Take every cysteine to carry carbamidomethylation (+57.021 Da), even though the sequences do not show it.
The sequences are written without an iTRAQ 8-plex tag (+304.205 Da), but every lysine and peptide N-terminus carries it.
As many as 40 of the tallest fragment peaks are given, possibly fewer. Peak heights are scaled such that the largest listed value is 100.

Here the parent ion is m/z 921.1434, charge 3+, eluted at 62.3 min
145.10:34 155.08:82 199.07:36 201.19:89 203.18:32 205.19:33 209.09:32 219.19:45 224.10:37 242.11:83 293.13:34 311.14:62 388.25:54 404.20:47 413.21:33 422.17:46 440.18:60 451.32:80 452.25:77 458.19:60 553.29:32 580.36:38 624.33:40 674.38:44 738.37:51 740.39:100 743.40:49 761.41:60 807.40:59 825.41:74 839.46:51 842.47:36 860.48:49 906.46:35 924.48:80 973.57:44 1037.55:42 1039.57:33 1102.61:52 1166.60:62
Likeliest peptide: M[Oxidation]TANSVLEPGSSEVSLVCEK
Certainty: confident
Close rivals: -
Modifications: oxidation on M1
Calculated mass: 2760.4135 Da
Error: -1.9 ppm
Share of listed intensity explained: 65%
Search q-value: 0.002
From protein: Ro60, Y RNA binding protein (Ro60, A0ABK0LK12)
Observed mass: 2760.408 Da
What each peak is: 155.08 -> int(PG) | 224.10 -> int(PGS-18) | 242.11 -> int(PGS) | 451.32 -> y(1) | 452.25 -> b(1) | 458.19 -> int(PGSSE) | 553.29 -> b(2) | 580.36 -> y(2) | 624.33 -> b(3) | 674.38 -> b(4)-64 | 738.37 -> b(4) | 740.39 -> y(3) | 761.41 -> b(5)-64 | 807.40 -> b(5)-18 | 825.41 -> b(5) | 839.46 -> y(4) | 860.48 -> b(6)-64 | 906.46 -> b(6)-18 | 924.48 -> b(6) | 973.57 -> b(7)-64 | 1037.55 -> b(7) | 1039.57 -> y(6) | 1102.61 -> b(8)-64 | 1166.60 -> b(8)

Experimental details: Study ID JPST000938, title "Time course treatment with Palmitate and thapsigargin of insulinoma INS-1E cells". Sample: Rattus rattus. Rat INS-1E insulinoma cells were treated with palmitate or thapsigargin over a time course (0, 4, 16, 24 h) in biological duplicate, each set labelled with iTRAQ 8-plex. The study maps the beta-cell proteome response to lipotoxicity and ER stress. Experimental condition: material: INS-1E insulinoma cells; strain: INS-1E. Enzymatic digestion was performed using trypsin. Spectra from LTQ Orbitrap Velos, fragmentation method HCD.